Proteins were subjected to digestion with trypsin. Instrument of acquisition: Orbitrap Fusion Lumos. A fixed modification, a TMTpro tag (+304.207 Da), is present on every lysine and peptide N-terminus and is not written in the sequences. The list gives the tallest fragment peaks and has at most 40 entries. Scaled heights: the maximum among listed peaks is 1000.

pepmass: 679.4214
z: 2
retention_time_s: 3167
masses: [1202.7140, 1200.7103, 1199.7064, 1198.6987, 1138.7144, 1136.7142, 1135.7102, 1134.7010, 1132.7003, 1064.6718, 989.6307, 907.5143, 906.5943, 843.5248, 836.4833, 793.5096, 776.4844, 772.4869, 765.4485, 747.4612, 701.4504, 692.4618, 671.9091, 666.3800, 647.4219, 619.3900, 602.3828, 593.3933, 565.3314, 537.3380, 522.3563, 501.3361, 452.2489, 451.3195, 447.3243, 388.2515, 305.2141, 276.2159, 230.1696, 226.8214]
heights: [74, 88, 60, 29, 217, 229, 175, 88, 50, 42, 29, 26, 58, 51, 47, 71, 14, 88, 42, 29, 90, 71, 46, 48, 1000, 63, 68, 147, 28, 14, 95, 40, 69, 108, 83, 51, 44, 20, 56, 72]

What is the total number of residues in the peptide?
7 residues.

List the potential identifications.
M[Oxidation]ITVAAK
Assignment confidence: very high

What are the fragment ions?
cleaved tag at 305.2141, y5-H2O^2+ at 388.2515, y1 at 451.3195, b1 at 452.2489, b2-CH4SO at 501.3361, y2 at 522.3563, a2 at 537.3380, b2 at 565.3314, y3 at 593.3933, b3-CH4SO at 602.3828, p-CH4SO^2+ at 647.4219, b3 at 666.3800, y4 at 692.4618, b4-CH4SO at 701.4504, b4 at 765.4485, b5-CH4SO at 772.4869, y5-NH3 at 776.4844, y5 at 793.5096, b5 at 836.4833, b6-CH4SO at 843.5248, y6 at 906.5943, b6 at 907.5143

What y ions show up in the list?
y1, y2, y3, y4, y5 and y6.

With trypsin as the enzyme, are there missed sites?
It has none.

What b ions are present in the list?
b1, b2, b3, b4, b5 and b6.